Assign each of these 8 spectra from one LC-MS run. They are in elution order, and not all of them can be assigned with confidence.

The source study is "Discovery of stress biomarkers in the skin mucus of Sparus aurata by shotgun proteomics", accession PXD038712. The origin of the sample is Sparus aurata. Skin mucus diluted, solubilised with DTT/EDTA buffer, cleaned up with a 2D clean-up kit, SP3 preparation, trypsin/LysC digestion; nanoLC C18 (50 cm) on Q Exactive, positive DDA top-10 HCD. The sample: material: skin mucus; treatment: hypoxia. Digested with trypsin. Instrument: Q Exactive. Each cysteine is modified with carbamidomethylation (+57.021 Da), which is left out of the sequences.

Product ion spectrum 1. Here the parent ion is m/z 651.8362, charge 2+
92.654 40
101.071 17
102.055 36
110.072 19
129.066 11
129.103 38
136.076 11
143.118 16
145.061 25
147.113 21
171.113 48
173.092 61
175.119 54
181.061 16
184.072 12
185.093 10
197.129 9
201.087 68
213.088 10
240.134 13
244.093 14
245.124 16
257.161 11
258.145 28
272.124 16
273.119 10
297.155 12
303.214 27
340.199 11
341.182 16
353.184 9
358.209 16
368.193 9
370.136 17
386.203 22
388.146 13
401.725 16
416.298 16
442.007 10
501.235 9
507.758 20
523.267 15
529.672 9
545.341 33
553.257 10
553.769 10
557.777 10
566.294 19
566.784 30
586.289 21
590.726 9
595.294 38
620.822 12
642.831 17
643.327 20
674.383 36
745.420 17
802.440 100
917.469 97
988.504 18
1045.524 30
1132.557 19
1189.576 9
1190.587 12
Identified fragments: 175.119 = y1, 303.214 = y2, 416.298 = y3, 545.341 = y4, 674.383 = y5, 745.420 = y6, 802.440 = y7, 401.725 = y7++, 917.469 = y8, 988.504 = y9, 1045.524 = y10, 523.267 = y10++, 1132.557 = y11, 566.784 = y11++, 1189.576 = y12, 595.294 = y12++, 171.113 = b2, 258.145 = b3, 386.203 = b5, 501.235 = b6, 557.777 = y11-H2O++, 586.289 = y12-H2O++, 240.134 = b3-H2O, 297.155 = b4-H2O, 368.193 = b5-H2O, 143.118 = a2, 358.209 = a5, 642.831 = precursor-H2O++, 643.327 = precursor-NH3++, 101.071 = GA-CO internal, 129.066 = GA internal, 145.061 = GS internal, 173.092 = AE-CO internal, 201.087 = AE internal, 244.093 = GAD internal, 273.119 = GSGA internal, 102.055 = imm. E, 1190.587 = y12 iso1
Proposed peptide: LGSGADGAEEIKR
Est. probability: 99%
Precursor error: +0.2 ppm
Intensity explained: 73%
Observed mass: 1301.658 Da
Order not shown by the fragments: none

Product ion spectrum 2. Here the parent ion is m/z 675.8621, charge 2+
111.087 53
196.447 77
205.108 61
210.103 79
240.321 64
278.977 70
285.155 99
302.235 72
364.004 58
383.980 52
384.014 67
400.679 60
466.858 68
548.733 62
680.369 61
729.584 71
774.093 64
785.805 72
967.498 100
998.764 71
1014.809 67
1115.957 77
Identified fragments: 680.369 = y6, 967.498 = y9, 285.155 = b3
Proposed peptide: QGVVGVMPDHALK
Est. probability: 90%
Precursor error: -2.2 ppm
Intensity explained: 17%
Observed mass: 1349.710 Da
Order not shown by the fragments: Q1-V3, G5-M7, P8-K13

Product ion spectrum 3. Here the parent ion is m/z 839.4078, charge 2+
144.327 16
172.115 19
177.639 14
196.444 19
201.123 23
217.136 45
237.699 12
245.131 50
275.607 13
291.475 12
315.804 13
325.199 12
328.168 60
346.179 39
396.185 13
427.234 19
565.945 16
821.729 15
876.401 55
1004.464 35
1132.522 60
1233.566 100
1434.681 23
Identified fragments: 876.401 = y7, 1004.464 = y8, 1132.522 = y9, 1233.566 = y10, 245.131 = b2, 346.179 = b3, 328.168 = b3-H2O, 427.234 = b4-H2O, 217.136 = a2, 201.123 = TV internal
Proposed peptide: MLTVTQQTQDEVER
Est. probability: 90%
Precursor error: -1.7 ppm
Intensity explained: 71%
Observed mass: 1676.801 Da
Order not shown by the fragments: M1-L2, T8-R14

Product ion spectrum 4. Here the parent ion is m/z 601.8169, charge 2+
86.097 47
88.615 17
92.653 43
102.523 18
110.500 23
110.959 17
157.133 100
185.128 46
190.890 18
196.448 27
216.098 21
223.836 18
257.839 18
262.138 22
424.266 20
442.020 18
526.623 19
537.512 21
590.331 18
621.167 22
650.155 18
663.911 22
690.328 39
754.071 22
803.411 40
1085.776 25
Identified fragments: 262.138 = y2, 690.328 = y6, 803.411 = y7, 185.128 = b2, 157.133 = a2, 216.098 = SQ internal, 86.097 = imm. L/I
Proposed peptide: ALSQLAEVEDK
Est. probability: 90%
Precursor error: +0.2 ppm
Intensity explained: 44%
Observed mass: 1201.619 Da
Order not shown by the fragments: A1-L2, S3-Q4, A6-E9, D10-K11

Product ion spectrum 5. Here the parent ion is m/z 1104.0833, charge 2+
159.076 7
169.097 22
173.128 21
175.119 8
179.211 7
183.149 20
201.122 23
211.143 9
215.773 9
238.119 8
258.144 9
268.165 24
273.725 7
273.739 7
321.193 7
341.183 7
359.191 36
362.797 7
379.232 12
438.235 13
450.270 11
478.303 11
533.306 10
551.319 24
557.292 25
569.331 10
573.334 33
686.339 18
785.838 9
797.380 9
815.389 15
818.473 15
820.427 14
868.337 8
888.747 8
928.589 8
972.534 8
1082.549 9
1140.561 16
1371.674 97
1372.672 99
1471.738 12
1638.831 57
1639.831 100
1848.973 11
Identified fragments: 557.292 = y5, 1371.674 = y14, 686.339 = y14++, 1638.831 = y17, 201.122 = b2, 258.144 = b3, 359.191 = b4, 569.331 = b6, 1848.973 = b20, 341.183 = b4-H2O, 438.235 = b5-H2O, 551.319 = b6-H2O, 818.473 = b9-H2O, 173.128 = a2, 159.076 = GT internal, 169.097 = PA internal, 183.149 = PI-CO internal, 211.143 = PI internal, 268.165 = PAV internal, 379.232 = PIPA internal, 478.303 = PIPAV internal, 1372.672 = y14 iso1, 1639.831 = y17 iso1
Proposed peptide: TVGTPIPAVPGSTNTGTVPTPDK
Est. probability: 90%
Precursor error: +1.8 ppm
Intensity explained: 74%
Observed mass: 2206.152 Da
Order not shown by the fragments: T1-V2, P5-I6, P7-V9, P10-V18, P19-T20, P21-K23

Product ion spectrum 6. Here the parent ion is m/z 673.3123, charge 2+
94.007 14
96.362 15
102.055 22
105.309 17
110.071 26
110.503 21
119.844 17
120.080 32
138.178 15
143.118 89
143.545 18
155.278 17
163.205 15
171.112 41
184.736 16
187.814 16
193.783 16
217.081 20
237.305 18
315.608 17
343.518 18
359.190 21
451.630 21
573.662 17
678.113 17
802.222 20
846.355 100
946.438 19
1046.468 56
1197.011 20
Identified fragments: 846.355 = y6, 1046.468 = y8, 171.112 = b2, 143.118 = a2, 217.081 = ES internal, 102.055 = imm. E, 120.080 = imm. F
Proposed peptide: GLESISNFYCR
Est. probability: 90%
Precursor error: -2.4 ppm
Intensity explained: 47%
Observed mass: 1344.610 Da
Order not shown by the fragments: G1-L2, S4-I5, S6-R11

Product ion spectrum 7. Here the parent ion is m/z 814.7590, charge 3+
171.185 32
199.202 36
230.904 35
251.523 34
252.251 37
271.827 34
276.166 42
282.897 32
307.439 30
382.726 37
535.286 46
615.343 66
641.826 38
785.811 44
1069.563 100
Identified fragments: 276.166 = y2, 615.343 = y5, 1069.563 = y10, 535.286 = y10++
Proposed peptide: AANSSLPVASVATGFPAGQTPLETR
Est. probability: 60%
Also possible: something unlisted, 40%
Observed mass: 2441.255 Da

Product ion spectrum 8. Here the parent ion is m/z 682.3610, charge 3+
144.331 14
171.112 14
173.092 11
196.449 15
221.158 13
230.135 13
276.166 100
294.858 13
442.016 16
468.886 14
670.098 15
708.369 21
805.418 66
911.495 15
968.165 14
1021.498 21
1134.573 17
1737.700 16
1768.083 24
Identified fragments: 276.166 = y2, 708.369 = y6, 805.418 = y7, 1021.498 = y9, 1134.573 = y10, 173.092 = b2, 911.495 = b10, 171.112 = VA internal
Proposed peptide: ATVGGQQVAVIDTPGLFDTR
Est. probability: 90%
Precursor error: +1.1 ppm
Intensity explained: 62%
Observed mass: 2044.061 Da
Order not shown by the fragments: A1-T2, V3-V10, D12-T13, G15-D18, T19-R20